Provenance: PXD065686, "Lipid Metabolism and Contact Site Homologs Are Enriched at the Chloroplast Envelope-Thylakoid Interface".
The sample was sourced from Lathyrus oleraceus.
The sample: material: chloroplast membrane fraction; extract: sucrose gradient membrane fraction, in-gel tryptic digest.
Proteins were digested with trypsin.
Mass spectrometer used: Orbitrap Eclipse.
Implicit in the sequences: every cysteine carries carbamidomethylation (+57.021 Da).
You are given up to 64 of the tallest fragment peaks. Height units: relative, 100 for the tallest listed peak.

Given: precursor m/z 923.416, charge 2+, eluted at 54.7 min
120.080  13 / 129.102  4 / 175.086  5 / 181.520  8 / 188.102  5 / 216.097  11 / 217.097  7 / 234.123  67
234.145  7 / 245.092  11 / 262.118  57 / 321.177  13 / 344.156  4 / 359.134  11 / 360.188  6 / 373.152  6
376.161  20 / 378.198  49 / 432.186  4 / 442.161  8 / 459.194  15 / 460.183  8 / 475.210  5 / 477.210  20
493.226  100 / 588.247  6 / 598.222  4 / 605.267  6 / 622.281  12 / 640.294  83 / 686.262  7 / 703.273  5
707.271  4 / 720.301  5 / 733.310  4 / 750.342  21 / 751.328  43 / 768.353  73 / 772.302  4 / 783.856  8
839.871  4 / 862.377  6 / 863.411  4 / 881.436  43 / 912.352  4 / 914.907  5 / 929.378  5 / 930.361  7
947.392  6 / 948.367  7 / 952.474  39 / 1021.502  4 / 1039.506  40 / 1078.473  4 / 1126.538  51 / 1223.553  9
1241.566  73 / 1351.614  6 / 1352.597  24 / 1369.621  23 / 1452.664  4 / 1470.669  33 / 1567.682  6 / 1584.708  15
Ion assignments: 234.145 (y2 +SK); 321.177 (y3 +S); 378.198 (y4 +G); 493.226 (y5 +N(deam)); 640.294 (y6 +F); 768.353 (y7 +Q); 881.436 (y8 +I); 952.474 (y9 +A); 1039.506 (y10 +S); 1126.538 (y11 +S); 1241.566 (y12 +D); 1369.621 (y13 +Q); 1470.669 (y14 +T); 1584.708 (y15 +N); 262.118 (b2 +NF); 376.161 (b3 +N); 477.210 (b4 +T); 605.267 (b5 +Q); 720.301 (b6 +D); 1078.473 (b10); 129.102 (y1-H2O); 360.188 (y4-H2O); 475.210 (y5-H2O); 622.281 (y6-H2O); 750.342 (y7-H2O); 751.328 (y7-NH3); 1021.502 (y10-H2O); 1223.553 (y12-H2O); 1351.614 (y13-H2O); 1352.597 (y13-NH3); 1452.664 (y14-H2O); 1567.682 (y15-NH3); 783.856 (y15-H2O++); 245.092 (b2-NH3); 359.134 (b3-NH3); 459.194 (b4-H2O); 460.183 (b4-NH3); 588.247 (b5-NH3); 703.273 (b6-NH3); 947.392 (b9-H2O); 948.367 (b9-NH3); 234.123 (a2); 914.907 (precursor-NH3++); 188.102 (int(NT-CO)); 216.097 (int(NT)); 344.156 (int(NTQ)); 120.080 (imm F)
Candidate sequences:
1. NFNTQDSSAIQFN(deam)GSSK: very high, 99%
Formula: C77H116N22O31 | Monoisotopic mass: 1844.8177 Da | Cleavages seen: 14 of 16 | From protein: Protein TRIGALACTOSYLDIACYLGLYCEROL 3 (KIW84_033443, A0A9D4XVZ3) | Position in protein: 53-69 | Protein's organism: Pisum sativum | Order not shown by the fragments: N1-F2, S16-K17